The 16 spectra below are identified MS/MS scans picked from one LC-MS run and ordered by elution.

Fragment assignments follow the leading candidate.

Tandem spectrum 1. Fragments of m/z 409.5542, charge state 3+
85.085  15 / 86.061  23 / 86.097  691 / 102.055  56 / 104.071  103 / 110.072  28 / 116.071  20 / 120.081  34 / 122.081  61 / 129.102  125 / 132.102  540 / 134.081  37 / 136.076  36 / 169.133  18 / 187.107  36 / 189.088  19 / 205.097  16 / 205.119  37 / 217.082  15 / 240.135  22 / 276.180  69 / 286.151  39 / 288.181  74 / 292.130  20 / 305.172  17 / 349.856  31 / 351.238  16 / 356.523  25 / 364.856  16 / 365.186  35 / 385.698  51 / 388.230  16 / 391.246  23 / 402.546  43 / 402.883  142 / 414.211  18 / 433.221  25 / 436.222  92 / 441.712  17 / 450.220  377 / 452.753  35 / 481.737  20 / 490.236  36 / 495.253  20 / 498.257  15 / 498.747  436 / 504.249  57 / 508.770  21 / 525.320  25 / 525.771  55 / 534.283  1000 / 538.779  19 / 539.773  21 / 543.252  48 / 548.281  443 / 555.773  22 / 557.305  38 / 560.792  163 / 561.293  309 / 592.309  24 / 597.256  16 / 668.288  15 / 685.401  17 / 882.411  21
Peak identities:
imm(L/I): 86.097
imm(E): 102.055
y1: 132.102
b2: 286.151
b6^2: 385.698
b3: 414.211
b7^2: 450.220
b8-NH3^2: 490.236
b8^2: 498.747
b9-NH3^2: 539.773
b4: 543.252
b9^2: 548.281
b7-NH3: 882.411
Interpretation: REQEAREPVL
Confidence in the match: 0.99

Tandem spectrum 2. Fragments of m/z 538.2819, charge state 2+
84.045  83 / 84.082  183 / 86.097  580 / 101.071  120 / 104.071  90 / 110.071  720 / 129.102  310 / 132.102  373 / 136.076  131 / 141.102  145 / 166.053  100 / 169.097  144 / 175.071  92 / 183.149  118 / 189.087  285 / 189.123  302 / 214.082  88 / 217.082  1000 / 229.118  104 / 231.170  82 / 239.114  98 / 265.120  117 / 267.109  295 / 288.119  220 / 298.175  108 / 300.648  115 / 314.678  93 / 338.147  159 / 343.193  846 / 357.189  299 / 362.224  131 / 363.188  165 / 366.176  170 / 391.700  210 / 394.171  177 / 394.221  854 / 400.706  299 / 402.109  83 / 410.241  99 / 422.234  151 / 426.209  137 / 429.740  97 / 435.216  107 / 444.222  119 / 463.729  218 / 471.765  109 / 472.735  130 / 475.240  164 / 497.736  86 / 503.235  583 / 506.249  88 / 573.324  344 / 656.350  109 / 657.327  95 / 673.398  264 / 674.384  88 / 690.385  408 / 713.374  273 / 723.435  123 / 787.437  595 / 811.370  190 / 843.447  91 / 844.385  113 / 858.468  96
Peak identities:
imm(E-H2O): 84.045
imm(L/I): 86.097
imm(H): 110.071
y1: 132.102
y2: 189.123
a2: 239.114
b2: 267.109
internal PIS: 298.175
b5^2: 300.648
b6^2: 357.189
y4: 363.188
b3: 366.176
b7-H2O^2: 391.700
b7^2: 400.706
b8-H2O^2: 435.216
b8^2: 444.222
b9-H2O^2: 463.729
b9^2: 472.735
a4: 475.240
b4: 503.235
y6: 573.324
b6: 713.374
Interpretation: HEVHPISSGL
Confidence in the match: 0.99

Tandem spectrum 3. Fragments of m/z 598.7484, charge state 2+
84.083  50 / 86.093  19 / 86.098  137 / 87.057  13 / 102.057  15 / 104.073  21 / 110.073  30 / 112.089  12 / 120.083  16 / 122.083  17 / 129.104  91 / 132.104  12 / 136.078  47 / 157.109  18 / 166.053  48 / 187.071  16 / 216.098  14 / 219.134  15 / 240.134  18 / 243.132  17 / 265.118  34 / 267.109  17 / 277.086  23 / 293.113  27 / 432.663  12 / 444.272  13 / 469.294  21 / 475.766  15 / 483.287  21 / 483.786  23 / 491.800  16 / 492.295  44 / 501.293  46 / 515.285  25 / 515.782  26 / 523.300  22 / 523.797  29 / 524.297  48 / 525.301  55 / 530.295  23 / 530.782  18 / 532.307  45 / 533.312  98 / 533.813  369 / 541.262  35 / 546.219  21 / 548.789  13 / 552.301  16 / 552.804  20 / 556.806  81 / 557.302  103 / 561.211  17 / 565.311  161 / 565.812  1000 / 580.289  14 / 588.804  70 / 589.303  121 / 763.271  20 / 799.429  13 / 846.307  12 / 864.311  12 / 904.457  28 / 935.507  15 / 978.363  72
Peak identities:
imm(L/I): 86.098
imm(H): 110.073
imm(F): 120.083
y2: 219.134
b2: 267.109
b7^2: 432.663
b4: 561.211
b6: 763.271
b7-H2O: 846.307
b7: 864.311
b8: 978.363
Interpretation: HEFM(ox)SDTNLS
Confidence in the match: 0.90

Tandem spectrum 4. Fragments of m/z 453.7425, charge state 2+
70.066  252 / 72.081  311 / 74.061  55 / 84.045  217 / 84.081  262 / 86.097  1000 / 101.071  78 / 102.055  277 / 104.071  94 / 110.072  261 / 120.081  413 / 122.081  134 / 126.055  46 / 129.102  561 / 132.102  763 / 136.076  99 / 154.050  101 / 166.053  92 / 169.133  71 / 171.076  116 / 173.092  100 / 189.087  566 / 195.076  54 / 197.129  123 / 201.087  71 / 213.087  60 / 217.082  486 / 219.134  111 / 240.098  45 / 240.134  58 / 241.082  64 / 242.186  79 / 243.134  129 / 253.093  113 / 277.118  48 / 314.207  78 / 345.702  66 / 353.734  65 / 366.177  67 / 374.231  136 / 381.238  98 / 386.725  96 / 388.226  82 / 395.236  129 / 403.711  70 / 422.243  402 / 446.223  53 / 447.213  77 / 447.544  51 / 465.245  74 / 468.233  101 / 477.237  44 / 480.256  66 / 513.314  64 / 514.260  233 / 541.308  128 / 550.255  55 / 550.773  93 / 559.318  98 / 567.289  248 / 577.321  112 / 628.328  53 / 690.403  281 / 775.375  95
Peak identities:
imm(T): 74.061
imm(E-H2O): 84.045
imm(K-NH3): 84.081
imm(L/I): 86.097
imm(E): 102.055
y1: 132.102
a2: 189.087
b2: 217.082
y2-H2O: 243.134
y6^2: 345.702
internal KSTE: 446.223
y5: 577.321
b6-H2O: 628.328
y6: 690.403
b7: 775.375
Interpretation: SELKSTEL
Confidence in the match: 0.90

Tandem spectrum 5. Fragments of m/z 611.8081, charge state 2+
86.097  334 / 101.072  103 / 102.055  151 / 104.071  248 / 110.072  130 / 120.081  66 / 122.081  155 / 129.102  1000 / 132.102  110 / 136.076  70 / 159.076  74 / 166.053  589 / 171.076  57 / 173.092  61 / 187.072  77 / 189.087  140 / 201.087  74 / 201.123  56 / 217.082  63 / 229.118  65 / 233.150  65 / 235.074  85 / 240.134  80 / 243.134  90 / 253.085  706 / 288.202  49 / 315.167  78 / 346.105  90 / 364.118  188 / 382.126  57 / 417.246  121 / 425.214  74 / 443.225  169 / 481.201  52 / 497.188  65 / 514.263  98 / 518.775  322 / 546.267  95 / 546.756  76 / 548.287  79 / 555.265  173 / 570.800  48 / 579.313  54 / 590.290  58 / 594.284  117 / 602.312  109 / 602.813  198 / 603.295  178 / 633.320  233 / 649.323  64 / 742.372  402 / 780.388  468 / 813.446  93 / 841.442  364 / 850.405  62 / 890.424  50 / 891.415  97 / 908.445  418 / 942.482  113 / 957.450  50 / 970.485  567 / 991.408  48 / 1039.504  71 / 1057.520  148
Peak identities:
imm(L/I): 86.097
imm(Q): 101.072
imm(E): 102.055
imm(F): 120.081
y1: 132.102
a2: 159.076
b2: 187.072
y2: 288.202
b3: 315.167
y3: 417.246
b4-H2O: 425.214
b4: 443.225
y8^2: 518.775
b5: 590.290
p-NH3^2: 603.295
y5: 633.320
y6: 780.388
y7-NH3: 891.415
y7: 908.445
Interpretation: GEKQFSEERI
Confidence in the match: 0.99

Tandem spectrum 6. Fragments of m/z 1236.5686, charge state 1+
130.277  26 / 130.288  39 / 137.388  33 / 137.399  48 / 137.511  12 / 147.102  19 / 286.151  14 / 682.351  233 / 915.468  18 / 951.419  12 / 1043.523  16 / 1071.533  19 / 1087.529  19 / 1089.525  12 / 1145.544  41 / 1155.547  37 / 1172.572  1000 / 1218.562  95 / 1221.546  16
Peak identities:
b2: 286.151
b6: 682.351
y9: 951.419
a10: 1043.523
b10: 1071.533
p-CH4SO: 1172.572
p-H2O: 1218.562
Interpretation: REPALDGGFQM(ox)
Confidence in the match: 0.90

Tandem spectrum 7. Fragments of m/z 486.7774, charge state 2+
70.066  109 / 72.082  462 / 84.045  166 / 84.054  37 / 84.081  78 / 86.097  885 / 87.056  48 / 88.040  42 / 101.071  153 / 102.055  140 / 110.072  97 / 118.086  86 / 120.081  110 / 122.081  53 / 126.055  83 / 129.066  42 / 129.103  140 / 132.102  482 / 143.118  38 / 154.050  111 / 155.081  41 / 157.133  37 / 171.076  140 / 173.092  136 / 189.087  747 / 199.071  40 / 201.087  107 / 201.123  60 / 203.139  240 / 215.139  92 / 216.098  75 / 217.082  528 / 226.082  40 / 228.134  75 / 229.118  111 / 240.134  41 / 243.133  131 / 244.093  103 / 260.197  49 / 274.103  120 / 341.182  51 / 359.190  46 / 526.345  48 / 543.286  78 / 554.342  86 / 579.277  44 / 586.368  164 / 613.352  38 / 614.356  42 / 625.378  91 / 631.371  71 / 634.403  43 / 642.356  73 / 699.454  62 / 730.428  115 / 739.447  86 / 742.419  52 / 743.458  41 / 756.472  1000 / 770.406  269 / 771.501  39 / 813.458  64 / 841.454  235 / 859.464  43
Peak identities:
imm(V): 72.082
imm(E-H2O): 84.045
imm(L/I): 86.097
imm(Q): 101.071
imm(E): 102.055
y1: 132.102
a2: 189.087
b2-H2O: 199.071
y2: 203.139
b2: 217.082
internal VQ: 228.134
b3: 274.103
b5: 543.286
y5: 586.368
b6: 642.356
y6: 699.454
y7-NH3: 739.447
y7: 756.472
a8: 813.458
b8: 841.454
Interpretation: SEGIRVQAL
Confidence in the match: 0.99

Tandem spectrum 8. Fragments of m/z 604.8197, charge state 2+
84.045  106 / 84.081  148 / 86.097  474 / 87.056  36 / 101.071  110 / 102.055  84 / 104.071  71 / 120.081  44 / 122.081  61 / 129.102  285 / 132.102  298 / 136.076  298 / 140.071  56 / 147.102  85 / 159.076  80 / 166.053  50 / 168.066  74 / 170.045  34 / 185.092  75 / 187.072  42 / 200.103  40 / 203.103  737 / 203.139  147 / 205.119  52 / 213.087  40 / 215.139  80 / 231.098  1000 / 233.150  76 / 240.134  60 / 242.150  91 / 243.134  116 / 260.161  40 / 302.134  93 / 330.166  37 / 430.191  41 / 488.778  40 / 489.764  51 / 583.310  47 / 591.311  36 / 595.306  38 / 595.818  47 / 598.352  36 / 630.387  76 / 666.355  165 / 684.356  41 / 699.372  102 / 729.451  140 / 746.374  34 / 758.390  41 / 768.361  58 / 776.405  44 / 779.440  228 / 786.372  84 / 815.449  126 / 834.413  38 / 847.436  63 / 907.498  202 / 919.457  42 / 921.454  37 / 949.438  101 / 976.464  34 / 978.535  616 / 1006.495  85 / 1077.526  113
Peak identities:
imm(E-H2O): 84.045
imm(L/I): 86.097
imm(Q): 101.071
imm(E): 102.055
y1: 132.102
imm(Y): 136.076
internal SA: 159.076
internal AQ: 200.103
a2: 203.103
y2: 203.139
b2-H2O: 213.087
b2: 231.098
internal QL: 242.150
b3: 302.134
b4: 430.191
p-H2O^2: 595.818
y6: 666.355
b6: 699.372
y7: 779.440
y8: 907.498
b8: 919.457
y9: 978.535
b9: 1006.495
b10: 1077.526
Interpretation: TEAQLRYGSAL
Confidence in the match: 0.99

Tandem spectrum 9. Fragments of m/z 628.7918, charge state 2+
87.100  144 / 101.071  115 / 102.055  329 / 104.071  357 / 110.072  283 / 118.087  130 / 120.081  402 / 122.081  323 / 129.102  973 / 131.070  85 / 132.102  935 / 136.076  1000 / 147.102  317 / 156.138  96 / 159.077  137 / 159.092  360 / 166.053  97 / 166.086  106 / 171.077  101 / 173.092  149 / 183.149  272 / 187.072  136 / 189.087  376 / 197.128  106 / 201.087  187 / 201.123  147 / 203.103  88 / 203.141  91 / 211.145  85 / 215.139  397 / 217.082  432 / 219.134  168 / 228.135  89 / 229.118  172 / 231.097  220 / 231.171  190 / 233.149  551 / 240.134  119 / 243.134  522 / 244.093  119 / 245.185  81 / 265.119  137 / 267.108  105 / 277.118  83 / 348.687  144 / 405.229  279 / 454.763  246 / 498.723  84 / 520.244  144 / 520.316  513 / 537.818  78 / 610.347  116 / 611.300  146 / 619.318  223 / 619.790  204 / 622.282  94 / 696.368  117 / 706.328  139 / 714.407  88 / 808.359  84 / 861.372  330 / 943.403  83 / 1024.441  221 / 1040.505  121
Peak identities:
imm(E): 102.055
y1: 132.102
imm(Y): 136.076
imm(W): 159.092
a2: 189.087
y2-H2O: 215.139
b2: 217.082
y2: 233.149
y5: 611.300
p-H2O^2: 619.790
b7: 861.372
b8: 1024.441
y8: 1040.505
Interpretation: SEWKDTNYTL
Confidence in the match: 0.99

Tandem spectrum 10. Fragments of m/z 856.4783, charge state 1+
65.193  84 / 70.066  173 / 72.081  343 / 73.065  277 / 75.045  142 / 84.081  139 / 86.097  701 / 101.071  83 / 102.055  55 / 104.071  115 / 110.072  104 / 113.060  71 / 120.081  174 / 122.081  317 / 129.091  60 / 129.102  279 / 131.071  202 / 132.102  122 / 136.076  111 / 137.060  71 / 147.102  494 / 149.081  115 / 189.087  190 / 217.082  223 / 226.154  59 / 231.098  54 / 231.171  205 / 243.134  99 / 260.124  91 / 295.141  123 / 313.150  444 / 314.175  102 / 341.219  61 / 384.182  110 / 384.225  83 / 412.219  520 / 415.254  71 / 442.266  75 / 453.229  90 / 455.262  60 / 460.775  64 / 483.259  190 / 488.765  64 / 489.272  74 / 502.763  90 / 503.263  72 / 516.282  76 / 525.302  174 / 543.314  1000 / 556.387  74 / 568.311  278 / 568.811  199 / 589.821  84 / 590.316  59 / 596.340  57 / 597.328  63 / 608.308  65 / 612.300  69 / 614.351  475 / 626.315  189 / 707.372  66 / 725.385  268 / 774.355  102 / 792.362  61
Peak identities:
imm(P): 70.066
imm(V): 72.081
imm(L/I): 86.097
imm(Q): 101.071
imm(E): 102.055
y1: 132.102
y2: 231.171
b2: 243.134
internal PSQ-H2O: 295.141
internal PSQ: 313.150
b3: 314.175
y3-H2O: 341.219
internal PSQV: 412.219
y5-H2O: 525.302
y5: 543.314
y6-H2O: 596.340
y6-NH3: 597.328
b6-H2O: 608.308
y6: 614.351
b6: 626.315
b7-H2O: 707.372
b7: 725.385
Interpretation: IEAPSQVL
Confidence in the match: 0.99

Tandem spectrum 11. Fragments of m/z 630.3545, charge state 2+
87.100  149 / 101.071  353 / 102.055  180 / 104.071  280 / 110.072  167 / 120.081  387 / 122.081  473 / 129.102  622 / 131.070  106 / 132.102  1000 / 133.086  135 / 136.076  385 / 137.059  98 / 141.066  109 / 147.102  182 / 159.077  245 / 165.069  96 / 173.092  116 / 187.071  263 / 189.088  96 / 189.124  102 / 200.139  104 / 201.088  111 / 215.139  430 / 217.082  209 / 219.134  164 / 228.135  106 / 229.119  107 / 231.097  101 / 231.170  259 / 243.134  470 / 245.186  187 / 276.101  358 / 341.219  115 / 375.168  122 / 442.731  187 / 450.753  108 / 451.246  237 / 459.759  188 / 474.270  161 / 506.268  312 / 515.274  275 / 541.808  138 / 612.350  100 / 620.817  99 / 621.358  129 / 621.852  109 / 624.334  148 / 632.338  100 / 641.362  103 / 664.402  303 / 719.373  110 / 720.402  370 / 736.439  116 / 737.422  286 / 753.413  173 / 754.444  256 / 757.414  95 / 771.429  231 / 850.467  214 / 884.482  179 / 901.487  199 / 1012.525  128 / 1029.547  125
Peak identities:
a1: 101.071
imm(E): 102.055
y1: 132.102
y2: 231.170
y3-H2O: 341.219
internal M(ox)QV: 375.168
b8-NH3^2: 442.731
b8^2: 451.246
y4: 506.268
b9^2: 515.274
p-H2O^2: 621.358
p-NH3^2: 621.852
b6-NH3: 624.334
b6: 641.362
b7-H2O: 736.439
b7-NH3: 737.422
b7: 754.444
b8: 901.487
b9-NH3: 1012.525
b9: 1029.547
Interpretation: QEKAALIM(ox)QVL
Confidence in the match: 0.99

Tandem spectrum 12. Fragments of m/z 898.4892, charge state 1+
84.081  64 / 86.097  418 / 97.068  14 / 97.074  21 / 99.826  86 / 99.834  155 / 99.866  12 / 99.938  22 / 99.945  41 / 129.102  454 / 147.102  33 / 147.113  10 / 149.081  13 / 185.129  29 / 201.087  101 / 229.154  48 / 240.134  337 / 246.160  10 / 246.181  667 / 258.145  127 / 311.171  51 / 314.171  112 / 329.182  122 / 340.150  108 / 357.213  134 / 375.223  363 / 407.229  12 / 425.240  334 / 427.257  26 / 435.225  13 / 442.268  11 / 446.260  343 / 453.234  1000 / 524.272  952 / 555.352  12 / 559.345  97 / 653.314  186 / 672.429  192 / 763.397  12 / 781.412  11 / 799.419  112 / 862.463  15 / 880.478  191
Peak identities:
imm(K-NH3): 84.081
imm(L/I): 86.097
internal LA: 185.129
internal AE: 201.087
internal EK-H2O: 240.134
y2: 246.181
internal EK: 258.145
internal AEK-H2O: 311.171
internal LAE: 314.171
internal AEK: 329.182
b3: 340.150
y3-H2O: 357.213
y3: 375.223
a4: 425.240
internal LLAE: 427.257
b4-H2O: 435.225
internal LAEK: 442.268
y4: 446.260
b4: 453.234
b5: 524.272
y5: 559.345
b6: 653.314
y6: 672.429
b7-H2O: 763.397
b7: 781.412
p-H2O: 880.478
Interpretation: (pyro)-QDLLAEKV
Confidence in the match: 0.99

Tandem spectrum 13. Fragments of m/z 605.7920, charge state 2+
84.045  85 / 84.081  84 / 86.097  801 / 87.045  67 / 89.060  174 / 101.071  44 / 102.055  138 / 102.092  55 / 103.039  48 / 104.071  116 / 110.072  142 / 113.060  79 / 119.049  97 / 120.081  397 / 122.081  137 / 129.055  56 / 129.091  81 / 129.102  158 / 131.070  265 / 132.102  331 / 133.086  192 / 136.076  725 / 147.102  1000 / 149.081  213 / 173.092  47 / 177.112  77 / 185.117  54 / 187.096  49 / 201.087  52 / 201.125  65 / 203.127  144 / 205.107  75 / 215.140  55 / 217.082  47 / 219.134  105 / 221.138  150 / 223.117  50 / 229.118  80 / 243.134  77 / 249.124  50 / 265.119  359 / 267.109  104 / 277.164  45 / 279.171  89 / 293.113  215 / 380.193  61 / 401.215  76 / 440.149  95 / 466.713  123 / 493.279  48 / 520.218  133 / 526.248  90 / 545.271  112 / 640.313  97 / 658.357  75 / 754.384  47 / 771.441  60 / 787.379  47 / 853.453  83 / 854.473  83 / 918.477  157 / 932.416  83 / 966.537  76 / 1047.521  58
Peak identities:
imm(E-H2O): 84.045
imm(L/I): 86.097
imm(E): 102.055
imm(H): 110.072
imm(F): 120.081
y1: 132.102
imm(Y): 136.076
a2: 265.119
internal HE: 267.109
y2: 279.171
b2: 293.113
internal LHE: 380.193
b3: 440.149
b7^2: 466.713
internal ILHE: 493.279
y4: 545.271
y5: 658.357
y6: 771.441
y7-CH4SO: 854.473
y7: 918.477
b7: 932.416
y8: 1047.521
Interpretation: YEM(ox)ILHEFL
Confidence in the match: 0.99

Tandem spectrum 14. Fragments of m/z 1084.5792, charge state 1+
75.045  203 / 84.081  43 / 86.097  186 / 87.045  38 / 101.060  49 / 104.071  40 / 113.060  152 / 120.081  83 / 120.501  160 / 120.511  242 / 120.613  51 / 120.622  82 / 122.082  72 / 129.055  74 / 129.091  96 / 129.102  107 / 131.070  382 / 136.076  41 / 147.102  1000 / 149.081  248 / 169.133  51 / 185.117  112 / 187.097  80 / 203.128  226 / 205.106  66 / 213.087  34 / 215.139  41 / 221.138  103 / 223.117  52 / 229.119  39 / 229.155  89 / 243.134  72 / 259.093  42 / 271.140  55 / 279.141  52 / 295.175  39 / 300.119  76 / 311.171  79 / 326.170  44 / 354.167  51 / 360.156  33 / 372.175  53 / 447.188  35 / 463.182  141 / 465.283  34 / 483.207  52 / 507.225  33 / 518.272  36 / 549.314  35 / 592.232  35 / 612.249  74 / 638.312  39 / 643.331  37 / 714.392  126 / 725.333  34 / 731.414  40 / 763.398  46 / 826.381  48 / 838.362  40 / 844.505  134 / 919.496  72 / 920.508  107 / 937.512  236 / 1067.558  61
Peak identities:
imm(L/I): 86.097
imm(F): 120.081
a2: 213.087
a3: 326.170
b3: 354.167
y4-NH3: 518.272
y6-NH3: 714.392
y6: 731.414
b7: 763.398
y7: 844.505
b8: 919.496
p-NH3: 1067.558
Interpretation: (pyro)-QEIPVNVRF
Confidence in the match: 0.90

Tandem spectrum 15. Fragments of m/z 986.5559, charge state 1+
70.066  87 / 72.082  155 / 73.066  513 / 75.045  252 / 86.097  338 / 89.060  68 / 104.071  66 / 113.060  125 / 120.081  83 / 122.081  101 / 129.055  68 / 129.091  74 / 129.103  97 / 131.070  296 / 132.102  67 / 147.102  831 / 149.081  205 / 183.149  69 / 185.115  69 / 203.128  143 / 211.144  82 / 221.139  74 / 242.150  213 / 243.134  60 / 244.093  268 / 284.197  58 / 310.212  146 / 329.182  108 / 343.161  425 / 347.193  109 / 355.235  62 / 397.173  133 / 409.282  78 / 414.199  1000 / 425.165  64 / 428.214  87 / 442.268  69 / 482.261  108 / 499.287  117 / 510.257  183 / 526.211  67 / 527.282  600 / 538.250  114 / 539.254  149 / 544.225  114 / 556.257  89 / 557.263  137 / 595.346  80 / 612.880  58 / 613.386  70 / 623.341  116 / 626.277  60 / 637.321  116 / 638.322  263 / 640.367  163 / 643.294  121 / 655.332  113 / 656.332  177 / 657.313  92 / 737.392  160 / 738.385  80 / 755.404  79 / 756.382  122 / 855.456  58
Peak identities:
imm(V): 72.082
imm(L/I): 86.097
y1: 132.102
b2: 244.093
internal VAI: 284.197
y3-H2O: 329.182
b3: 343.161
y3: 347.193
internal ILQ: 355.235
b4-NH3: 397.173
b4: 414.199
y4-H2O: 442.268
a5: 499.287
b5-NH3: 510.257
b5: 527.282
b6-NH3: 623.341
b6: 640.367
b8: 855.456
Interpretation: NEVAILQSL
Confidence in the match: 0.99

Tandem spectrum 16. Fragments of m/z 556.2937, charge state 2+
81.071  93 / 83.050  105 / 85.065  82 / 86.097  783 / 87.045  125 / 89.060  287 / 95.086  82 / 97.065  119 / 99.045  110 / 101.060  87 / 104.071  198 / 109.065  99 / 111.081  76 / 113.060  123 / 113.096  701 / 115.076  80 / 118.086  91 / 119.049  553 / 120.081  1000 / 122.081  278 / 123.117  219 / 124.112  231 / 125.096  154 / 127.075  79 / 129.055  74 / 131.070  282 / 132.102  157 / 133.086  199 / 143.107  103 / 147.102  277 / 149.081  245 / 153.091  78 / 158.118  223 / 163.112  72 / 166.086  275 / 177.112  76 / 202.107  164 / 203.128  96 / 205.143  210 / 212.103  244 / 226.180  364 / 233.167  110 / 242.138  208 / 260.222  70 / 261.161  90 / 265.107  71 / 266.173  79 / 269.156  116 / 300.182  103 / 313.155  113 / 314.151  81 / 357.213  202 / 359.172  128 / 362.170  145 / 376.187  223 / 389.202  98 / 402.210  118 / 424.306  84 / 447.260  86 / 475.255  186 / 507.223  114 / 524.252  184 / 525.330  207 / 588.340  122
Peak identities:
imm(L/I): 86.097
imm(F): 120.081
y1: 166.086
a2: 233.167
b2: 261.161
y2: 313.155
internal PNF: 359.172
internal FDV: 362.170
b3: 376.187
a4: 447.260
b4: 475.255
y4-NH3: 507.223
y4: 524.252
b5: 588.340
Interpretation: IFDVLPNFF
Confidence in the match: 0.99

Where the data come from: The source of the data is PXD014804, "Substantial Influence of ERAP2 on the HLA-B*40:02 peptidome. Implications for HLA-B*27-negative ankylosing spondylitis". Source species: Homo sapiens. Experimental condition: strain: HMy2.C1R transfected with HLA-B*40:02; material: B lymphoblastoid cells; extract: HLA class I-bound peptides (W6/32 immunoaffinity, acid elution). No enzymatic digestion preceded the measurement of these peptides. Instrument used: Q Exactive. Fragmentation used: HCD.